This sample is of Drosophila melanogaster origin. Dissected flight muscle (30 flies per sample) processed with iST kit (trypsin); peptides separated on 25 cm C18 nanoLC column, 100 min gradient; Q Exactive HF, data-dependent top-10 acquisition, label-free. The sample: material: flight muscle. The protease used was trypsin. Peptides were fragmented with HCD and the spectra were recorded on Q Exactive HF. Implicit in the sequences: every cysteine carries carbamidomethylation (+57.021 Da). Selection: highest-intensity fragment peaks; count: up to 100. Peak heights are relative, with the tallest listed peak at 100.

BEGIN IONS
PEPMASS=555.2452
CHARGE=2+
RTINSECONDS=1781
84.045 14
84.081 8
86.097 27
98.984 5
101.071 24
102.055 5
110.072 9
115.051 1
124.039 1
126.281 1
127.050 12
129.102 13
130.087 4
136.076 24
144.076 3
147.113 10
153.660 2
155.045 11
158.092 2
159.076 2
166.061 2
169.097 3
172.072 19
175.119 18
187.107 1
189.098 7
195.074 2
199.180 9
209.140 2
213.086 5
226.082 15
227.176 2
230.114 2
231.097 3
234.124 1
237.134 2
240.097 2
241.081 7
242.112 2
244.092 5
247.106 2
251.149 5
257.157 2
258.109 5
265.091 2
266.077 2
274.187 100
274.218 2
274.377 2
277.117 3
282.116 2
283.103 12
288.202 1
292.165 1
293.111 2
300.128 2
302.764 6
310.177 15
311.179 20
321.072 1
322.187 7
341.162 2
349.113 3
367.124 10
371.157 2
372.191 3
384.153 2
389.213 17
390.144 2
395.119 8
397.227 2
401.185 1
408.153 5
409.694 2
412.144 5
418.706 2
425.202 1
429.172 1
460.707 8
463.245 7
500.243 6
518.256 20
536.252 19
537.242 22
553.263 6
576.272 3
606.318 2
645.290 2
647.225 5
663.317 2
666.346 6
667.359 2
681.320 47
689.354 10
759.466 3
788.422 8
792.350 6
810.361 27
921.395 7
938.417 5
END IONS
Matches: {"GNQEYEDVR": 0.99}
Mods: none; Elemental formula: C45H68N14O19; Bonds covered: 7 of 8; Source protein: Glutathione S-transferase S1 (GstS1, P41043); Protein's organism: Drosophila melanogaster; Termini: one end was not made by the enzyme
Fragment matches: immonium E-H2O = 84.045; immonium Q = 101.071; immonium E = 102.055; immonium Y = 136.076; a2+ = 144.076; b2-NH3+ = 155.045; y1-NH3+ = 158.092; b2+ = 172.072; y1+ = 175.119; internal-QE-CO = 230.114; internal-QE-H2O = 240.097; y2-NH3+ = 257.157; internal-QE = 258.109; y2+ = 274.187; b3-H2O+ = 282.116; b3-NH3+ = 283.103; internal-EY = 293.111; b3+ = 300.128; y5++ = 341.162; y3-NH3+ = 372.191; y3+ = 389.213; b4-NH3+ = 412.144; b4+ = 429.172; y7-H2O++ = 460.707; y4-H2O+ = 500.243; y4+ = 518.256; y5-H2O+ = 663.317; y5+ = 681.320; y6-H2O+ = 792.350; y6+ = 810.361; y7-NH3+ = 921.395; y7+ = 938.417